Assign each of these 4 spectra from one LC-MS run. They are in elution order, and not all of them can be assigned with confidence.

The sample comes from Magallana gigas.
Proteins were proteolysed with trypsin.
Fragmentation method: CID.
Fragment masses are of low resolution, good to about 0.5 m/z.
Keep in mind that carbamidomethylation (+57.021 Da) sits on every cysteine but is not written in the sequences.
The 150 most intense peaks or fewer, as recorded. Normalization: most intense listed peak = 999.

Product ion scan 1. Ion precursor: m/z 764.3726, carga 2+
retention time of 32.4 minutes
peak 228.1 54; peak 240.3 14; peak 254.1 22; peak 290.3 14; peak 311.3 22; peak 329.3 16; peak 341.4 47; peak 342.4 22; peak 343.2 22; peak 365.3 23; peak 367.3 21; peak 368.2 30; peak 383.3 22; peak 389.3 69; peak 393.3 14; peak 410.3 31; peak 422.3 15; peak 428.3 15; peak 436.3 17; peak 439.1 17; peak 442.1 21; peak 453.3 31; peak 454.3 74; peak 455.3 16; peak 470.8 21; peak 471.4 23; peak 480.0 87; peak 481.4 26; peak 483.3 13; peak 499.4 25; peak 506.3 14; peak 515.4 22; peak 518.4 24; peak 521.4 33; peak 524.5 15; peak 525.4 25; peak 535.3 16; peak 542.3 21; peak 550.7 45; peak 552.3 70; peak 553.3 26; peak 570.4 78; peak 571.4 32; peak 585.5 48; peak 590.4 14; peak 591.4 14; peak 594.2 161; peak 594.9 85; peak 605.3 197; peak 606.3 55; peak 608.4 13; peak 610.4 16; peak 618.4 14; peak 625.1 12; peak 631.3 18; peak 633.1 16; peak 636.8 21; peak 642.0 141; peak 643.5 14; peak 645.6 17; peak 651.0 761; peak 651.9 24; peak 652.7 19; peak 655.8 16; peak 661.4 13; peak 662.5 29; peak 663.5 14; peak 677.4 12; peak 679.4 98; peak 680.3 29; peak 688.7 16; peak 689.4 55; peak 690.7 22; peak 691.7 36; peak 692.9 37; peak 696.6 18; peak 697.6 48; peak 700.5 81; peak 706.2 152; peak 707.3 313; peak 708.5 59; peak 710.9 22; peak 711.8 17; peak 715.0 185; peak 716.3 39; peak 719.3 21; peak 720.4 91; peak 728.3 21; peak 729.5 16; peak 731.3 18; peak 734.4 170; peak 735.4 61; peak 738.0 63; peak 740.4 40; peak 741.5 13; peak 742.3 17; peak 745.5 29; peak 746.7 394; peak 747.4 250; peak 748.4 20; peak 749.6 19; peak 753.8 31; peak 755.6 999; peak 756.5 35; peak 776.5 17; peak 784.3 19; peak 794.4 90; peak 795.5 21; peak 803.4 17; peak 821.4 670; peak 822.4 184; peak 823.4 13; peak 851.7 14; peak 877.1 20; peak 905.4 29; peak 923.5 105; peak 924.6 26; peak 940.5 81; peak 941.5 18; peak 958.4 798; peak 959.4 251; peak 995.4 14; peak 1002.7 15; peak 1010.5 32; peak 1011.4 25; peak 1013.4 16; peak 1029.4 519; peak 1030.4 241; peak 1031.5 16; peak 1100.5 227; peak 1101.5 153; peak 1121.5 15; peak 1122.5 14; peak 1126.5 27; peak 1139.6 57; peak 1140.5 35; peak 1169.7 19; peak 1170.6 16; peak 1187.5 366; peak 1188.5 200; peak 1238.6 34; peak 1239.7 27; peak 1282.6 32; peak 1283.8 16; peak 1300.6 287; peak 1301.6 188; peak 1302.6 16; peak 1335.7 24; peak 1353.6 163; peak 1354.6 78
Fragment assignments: nothing assigned
Rank 1: not identified
Measured neutral mass: 1526.731 Da

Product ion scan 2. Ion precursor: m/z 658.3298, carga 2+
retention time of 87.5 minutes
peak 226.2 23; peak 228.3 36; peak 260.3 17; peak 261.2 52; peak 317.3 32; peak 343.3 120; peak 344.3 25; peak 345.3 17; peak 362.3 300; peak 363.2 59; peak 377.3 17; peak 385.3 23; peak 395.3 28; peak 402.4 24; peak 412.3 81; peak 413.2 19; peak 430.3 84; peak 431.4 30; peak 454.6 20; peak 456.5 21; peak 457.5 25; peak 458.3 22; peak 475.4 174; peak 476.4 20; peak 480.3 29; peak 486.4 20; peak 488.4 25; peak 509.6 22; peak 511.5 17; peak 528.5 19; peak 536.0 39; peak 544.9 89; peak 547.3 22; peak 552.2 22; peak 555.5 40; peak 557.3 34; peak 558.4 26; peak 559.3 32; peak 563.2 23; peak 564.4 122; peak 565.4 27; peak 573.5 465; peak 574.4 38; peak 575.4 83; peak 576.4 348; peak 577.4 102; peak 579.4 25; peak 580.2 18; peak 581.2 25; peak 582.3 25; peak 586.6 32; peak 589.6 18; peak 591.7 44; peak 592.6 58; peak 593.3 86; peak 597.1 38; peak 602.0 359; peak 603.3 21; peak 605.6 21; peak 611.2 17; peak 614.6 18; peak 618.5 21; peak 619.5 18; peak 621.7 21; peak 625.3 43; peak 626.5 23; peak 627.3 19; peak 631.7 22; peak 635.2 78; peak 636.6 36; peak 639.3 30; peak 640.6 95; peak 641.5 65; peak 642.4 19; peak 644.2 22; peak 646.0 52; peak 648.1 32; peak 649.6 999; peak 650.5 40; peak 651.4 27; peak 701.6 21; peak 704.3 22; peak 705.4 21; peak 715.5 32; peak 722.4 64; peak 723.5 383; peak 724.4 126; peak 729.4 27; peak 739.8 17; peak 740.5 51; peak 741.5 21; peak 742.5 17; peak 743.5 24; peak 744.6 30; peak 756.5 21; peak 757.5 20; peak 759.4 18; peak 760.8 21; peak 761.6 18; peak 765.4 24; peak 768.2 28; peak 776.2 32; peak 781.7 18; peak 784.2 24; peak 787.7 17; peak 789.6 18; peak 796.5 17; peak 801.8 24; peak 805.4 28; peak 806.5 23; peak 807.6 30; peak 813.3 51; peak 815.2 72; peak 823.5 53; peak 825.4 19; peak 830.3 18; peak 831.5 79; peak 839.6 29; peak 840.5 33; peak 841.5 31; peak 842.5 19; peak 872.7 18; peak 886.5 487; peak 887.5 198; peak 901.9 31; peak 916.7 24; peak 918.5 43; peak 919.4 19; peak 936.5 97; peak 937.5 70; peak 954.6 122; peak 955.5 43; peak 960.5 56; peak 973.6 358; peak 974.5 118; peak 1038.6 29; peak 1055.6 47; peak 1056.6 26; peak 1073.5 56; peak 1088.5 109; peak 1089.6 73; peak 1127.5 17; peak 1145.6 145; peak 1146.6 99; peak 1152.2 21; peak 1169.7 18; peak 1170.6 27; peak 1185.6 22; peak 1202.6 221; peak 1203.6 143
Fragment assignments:
261.2,y2 +NK
362.3,y3 +T
475.4,y4 +I
576.4,y5 +T
723.5,y6 +F
886.5,y7 +Y
973.6,y8 +S
1088.5,y9 +N(deam)
544.9,y9^2
1145.6,y10 +G
573.5,y10^2
1202.6,y11 +G
602.0,y11^2
228.3,b3 +IGG
343.3,b4 +N(deam)
430.3,b5 +S
593.3,b6 +Y
954.6,b9 +FTI
1055.6,b10 +T
564.4,y10-H2O^2
1185.6,y11-NH3
412.3,b5-H2O
575.4,b6-H2O
722.4,b7-H2O
823.5,b8-H2O
936.5,b9-H2O
1038.6,b10-NH3
402.4,a5
649.6,p-H2O^2
363.2,y3 iso1
431.4,b5 iso1
476.4,y4 iso1
577.4,y5 iso1
724.4,y6 iso1
887.5,y7 iso1
974.5,y8 iso1
1056.6,b10 iso1
1089.6,y9 iso1
1146.6,y10 iso1
1203.6,y11 iso1
Rank 1: IGGN(deam)SYFTITNK
Chance of being right: 99%
Alternatives: none found
Mods: deamidation on N4
Chemical formula: C59H90N14O20
Monoisotopic mass: 1314.6456 Da
Measured neutral mass: 1314.645 Da
Stretches of unproven order: N11-K12

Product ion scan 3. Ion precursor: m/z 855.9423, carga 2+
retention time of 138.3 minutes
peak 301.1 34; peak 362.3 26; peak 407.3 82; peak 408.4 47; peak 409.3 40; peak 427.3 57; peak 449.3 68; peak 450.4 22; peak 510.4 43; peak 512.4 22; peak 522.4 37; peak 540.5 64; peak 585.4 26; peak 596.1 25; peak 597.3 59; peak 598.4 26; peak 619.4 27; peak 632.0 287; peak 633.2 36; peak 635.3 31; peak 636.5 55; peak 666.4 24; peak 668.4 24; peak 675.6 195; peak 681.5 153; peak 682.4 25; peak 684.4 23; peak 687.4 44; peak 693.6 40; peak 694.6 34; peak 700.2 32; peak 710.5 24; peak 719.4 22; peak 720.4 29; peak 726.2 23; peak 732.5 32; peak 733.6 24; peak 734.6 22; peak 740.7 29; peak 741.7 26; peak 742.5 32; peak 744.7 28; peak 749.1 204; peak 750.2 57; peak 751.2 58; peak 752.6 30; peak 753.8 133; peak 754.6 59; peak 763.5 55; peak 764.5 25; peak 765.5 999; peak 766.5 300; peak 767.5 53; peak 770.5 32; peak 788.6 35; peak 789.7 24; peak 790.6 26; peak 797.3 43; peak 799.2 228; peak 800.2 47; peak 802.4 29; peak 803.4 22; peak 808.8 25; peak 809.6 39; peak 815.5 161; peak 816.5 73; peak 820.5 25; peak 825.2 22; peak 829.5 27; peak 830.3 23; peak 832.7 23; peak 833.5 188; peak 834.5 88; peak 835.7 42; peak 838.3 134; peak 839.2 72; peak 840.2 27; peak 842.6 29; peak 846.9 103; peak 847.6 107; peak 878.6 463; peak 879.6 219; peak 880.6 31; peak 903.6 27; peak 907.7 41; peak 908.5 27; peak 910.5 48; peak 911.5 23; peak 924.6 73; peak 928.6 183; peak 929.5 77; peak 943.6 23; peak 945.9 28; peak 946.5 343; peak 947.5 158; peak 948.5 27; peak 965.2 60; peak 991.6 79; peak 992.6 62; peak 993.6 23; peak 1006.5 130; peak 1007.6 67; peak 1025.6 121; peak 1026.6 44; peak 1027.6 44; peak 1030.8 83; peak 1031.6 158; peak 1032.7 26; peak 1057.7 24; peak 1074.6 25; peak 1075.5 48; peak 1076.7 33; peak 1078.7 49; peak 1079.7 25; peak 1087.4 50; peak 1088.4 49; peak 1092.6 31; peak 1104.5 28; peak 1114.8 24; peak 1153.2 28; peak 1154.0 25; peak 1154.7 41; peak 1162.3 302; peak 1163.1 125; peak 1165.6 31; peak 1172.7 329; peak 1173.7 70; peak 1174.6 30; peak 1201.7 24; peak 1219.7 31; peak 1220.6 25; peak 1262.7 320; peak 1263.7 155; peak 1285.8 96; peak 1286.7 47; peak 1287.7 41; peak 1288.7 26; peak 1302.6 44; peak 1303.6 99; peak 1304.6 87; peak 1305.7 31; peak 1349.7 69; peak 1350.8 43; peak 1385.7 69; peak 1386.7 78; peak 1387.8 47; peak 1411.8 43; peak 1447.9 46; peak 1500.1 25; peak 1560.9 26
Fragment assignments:
510.4,y4
597.3,y5 +S
668.4,y6 +A
765.5,y7 +P
878.6,y8 +L
991.6,y9 +I
1078.7,y10 +S
1165.6,y11 +S
1262.7,y12 +P
632.0,y12^2
1349.7,y13 +S
675.6,y13^2
749.1,y14^2 +F
449.3,b4
720.4,b7 +PSS
833.5,b8 +I
946.5,b9 +L
1201.7,b12 +PAS
815.5,b8-H2O
928.6,b9-H2O
1025.6,b10-H2O
846.9,p-H2O^2
450.4,b4 iso1
598.4,y5 iso1
766.5,y7 iso1
816.5,b8-H2O iso1
834.5,b8 iso1
879.6,y8 iso1
929.5,b9-H2O iso1
947.5,b9 iso1
992.6,y9 iso1
1026.6,b10-H2O iso1
1079.7,y10 iso1
1263.7,y12 iso1
1350.8,y13 iso1
Rank 1: DVFSPSSILPASFTSR
Chance of being right: 99%
Alternatives: none found
Mods: none
Chemical formula: C77H119N19O25
Monoisotopic mass: 1709.8625 Da
Taxon: Magallana gigas
Measured neutral mass: 1709.870 Da
Stretches of unproven order: D1-V2, F13-R16

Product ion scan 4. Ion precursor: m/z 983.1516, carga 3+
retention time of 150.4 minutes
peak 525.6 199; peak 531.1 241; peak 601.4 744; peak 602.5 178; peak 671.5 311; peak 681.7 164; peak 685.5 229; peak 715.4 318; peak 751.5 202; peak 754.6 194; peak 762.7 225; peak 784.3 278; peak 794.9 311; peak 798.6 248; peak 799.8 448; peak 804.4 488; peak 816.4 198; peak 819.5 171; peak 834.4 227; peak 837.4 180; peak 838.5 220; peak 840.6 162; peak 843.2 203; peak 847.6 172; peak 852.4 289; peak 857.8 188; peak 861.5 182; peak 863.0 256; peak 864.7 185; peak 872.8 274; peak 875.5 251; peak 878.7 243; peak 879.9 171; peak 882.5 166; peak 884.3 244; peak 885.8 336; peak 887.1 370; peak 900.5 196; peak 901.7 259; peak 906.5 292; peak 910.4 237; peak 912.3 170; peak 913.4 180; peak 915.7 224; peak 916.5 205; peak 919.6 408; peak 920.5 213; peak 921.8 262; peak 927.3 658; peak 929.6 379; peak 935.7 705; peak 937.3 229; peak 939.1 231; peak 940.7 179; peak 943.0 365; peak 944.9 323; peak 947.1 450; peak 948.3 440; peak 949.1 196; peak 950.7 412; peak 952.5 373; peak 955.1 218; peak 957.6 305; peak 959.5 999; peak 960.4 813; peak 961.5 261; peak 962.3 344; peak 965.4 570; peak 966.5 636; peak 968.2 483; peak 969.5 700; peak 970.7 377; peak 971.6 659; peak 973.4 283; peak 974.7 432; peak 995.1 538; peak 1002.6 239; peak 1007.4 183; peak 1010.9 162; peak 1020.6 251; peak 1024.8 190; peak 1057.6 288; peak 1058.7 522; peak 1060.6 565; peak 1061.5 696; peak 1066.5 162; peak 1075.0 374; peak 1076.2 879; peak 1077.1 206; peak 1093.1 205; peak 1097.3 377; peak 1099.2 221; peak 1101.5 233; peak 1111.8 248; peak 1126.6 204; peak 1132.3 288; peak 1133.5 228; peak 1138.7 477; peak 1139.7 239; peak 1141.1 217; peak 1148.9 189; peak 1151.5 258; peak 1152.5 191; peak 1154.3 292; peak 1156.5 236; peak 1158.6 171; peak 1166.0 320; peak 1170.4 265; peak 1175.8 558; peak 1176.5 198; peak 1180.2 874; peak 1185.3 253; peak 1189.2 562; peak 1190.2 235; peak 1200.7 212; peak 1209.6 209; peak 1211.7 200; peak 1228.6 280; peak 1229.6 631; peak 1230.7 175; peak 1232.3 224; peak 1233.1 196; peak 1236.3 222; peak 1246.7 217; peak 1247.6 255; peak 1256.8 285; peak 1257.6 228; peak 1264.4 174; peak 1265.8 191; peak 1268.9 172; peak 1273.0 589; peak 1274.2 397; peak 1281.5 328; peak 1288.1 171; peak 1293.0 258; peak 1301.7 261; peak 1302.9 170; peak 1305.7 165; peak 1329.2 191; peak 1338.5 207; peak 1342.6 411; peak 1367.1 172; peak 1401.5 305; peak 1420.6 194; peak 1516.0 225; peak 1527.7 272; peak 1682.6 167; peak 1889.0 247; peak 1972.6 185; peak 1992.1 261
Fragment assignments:
601.4,y5
959.5,y8 +PFN
1060.6,y9 +T
531.1,y9^2
1246.7,y10 +W
1066.5,y19^2
1281.5,y23^2
1338.5,y24^2 +I
816.4,b8
929.6,b9 +L
1057.6,b10 +Q
1158.6,b11 +T
1229.6,b12 +A
1342.6,b13 +L
944.9,b18^2
995.1,b19^2 +T
1228.6,y10-H2O
1211.7,b12-H2O
935.7,b18-H2O^2
715.4,y6 or b14^2
602.5,y5 iso1
1230.7,b12 iso1
Rank 1: SGQISVN(deam)ELQTALSNGTWTPFNPETVR
Chance of being right: 50%
Alternatives: SGQISVNELQTALSN(deam)GTWTPFNPETVR (15%); SGQ(deam)ISVNELQTALSNGTWTPFNPETVR (10%); SGQISVNELQ(deam)TALSNGTWTPFNPETVR (5%)
The doubt is over which residue is modified.
Measured neutral mass: 2946.433 Da